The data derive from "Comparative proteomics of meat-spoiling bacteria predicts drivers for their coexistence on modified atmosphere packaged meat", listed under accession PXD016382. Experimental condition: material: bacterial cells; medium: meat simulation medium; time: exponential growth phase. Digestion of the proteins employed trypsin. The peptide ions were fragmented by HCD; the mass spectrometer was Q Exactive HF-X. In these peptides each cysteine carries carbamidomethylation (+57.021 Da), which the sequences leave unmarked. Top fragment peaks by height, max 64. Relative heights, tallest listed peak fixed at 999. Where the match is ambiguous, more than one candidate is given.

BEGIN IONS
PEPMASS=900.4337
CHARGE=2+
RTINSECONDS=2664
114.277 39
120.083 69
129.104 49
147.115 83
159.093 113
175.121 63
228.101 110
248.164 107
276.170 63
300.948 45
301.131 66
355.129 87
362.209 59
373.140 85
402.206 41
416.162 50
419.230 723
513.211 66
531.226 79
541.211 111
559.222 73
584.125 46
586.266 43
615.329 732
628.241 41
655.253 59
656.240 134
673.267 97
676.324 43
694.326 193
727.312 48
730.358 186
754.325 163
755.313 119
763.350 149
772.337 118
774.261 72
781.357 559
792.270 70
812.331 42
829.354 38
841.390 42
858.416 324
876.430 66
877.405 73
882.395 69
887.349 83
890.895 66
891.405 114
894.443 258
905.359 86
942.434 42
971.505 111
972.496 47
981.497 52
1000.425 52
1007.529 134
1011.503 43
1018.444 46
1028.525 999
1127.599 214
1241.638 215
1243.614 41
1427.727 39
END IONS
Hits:
- EGADWNVGIQDPNQTR 99%
Modifications: none
Formula: C75H114N24O28
Intensity explained: 53%
Backbone bonds with an ion: 10 of 15
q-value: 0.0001
Protein's organism: Carnobacterium maltaromaticum
Marked peaks:
159.09,immonium W
175.12,y1
276.17,y2
301.13,int. WN
355.13,b4-H2O
373.14,b4
416.16,int. DWN
531.23,a5
541.21,b5-H2O
559.22,b5
615.33,y5
655.25,b6-H2O
656.24,b6-NH3
673.27,b6
730.36,y6
754.33,b7-H2O
755.31,b7-NH3
772.34,b7
812.33,b8-NH3
829.35,b8
841.39,y7-NH3
858.42,y7
971.51,y8
1011.50,y9-NH3
1028.53,y9
1127.60,y10
1241.64,y11
1427.73,y12